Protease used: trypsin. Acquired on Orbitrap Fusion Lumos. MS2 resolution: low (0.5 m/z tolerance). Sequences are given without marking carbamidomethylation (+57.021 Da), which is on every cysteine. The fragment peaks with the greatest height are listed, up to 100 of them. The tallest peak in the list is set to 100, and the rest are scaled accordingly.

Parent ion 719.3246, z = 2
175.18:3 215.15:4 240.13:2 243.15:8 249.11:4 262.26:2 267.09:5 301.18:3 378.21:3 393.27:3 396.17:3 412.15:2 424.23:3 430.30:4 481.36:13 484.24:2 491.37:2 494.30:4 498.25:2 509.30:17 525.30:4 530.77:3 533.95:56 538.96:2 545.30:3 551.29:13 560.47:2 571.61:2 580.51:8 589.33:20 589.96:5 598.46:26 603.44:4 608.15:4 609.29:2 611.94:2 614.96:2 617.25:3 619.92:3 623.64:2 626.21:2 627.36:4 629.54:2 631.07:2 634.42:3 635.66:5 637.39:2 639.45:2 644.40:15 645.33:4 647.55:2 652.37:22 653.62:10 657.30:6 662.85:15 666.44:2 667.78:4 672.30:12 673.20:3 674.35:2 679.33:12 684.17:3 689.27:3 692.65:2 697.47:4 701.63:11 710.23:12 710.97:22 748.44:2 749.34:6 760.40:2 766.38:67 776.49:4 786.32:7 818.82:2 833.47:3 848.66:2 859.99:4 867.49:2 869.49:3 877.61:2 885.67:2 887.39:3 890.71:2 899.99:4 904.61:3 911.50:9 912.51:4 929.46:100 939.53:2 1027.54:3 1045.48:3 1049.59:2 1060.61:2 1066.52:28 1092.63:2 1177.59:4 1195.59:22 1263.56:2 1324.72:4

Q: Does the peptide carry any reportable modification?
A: No, none to report.

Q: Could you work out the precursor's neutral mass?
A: Mass (neutral) 1436.635 Da, computed as (m/z − 1.00728) × 2.

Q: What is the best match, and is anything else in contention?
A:
#1 LEEHYNTGTMSR | firm

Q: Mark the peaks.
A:
y1	175.18
a2	215.15
b2	243.15
y2	262.26
y3	393.27
a4	481.36
y4	494.30
b4	509.30
y9^2	533.95
y5	551.29
y10^2	598.46
y6-H2O	634.42
a5	644.40
y6	652.37
y11^2	662.85
b5	672.30
b5 M+1	673.20
prec-H2O^2	710.23
y7-H2O	748.44
y7-NH3	749.34
y7	766.38
b6	786.32
b7-H2O	869.49
b7	887.39
y8-H2O	911.50
y8	929.46
b9-H2O	1027.54
b9	1045.48
y9	1066.52
y10-H2O	1177.59
y10	1195.59
b11	1263.56

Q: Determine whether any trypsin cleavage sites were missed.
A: Missed cleavages: none.

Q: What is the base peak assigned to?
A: The peak at m/z 929.46 is y8: the last 8 residues (YNTGTMSR), charge 1+.

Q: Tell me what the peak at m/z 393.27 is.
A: m/z 393.27 is labelled y3, which refers to the last 3 residues (MSR), charge 1+.

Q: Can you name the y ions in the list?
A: y1, y2, y3, y4, y5, y6, y7, y8, y9, y10 and y11.